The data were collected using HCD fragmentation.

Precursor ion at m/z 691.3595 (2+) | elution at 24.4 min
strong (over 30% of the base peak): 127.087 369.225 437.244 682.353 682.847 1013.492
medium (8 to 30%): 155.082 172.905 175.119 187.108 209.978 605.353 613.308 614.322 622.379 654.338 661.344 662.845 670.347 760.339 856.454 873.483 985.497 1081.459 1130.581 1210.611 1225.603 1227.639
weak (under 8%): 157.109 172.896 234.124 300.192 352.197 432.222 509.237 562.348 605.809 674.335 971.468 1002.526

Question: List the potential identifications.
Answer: GPPQQ[Deamidated]GGHPRPPR
Confidence: 99%

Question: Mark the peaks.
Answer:
- 682.85: precursor-NH3(2+)
- 1013.49: b10
- 369.23: y3
- 127.09: a2
- 437.24: y8(2+)
- 682.35: precursor-H2O(2+)
- 1210.61: y11-NH3
- 1227.64: y11
- 155.08: b2
- 614.32: y11(2+)
- 760.34: b8
- 622.38: y5
- 605.35: y5-NH3
- 873.48: y8
- 175.12: y1
- 662.85: y12(2+)
- 985.50: y9-NH3
- 654.34: y12-NH3(2+)
- 856.45: y8-NH3
- 1130.58: y10
- 509.24: b5
- 234.12: b3-H2O
- 1002.53: y9
- 605.81: y11-NH3(2+)
- 157.11: y1-H2O
- 352.20: y3-NH3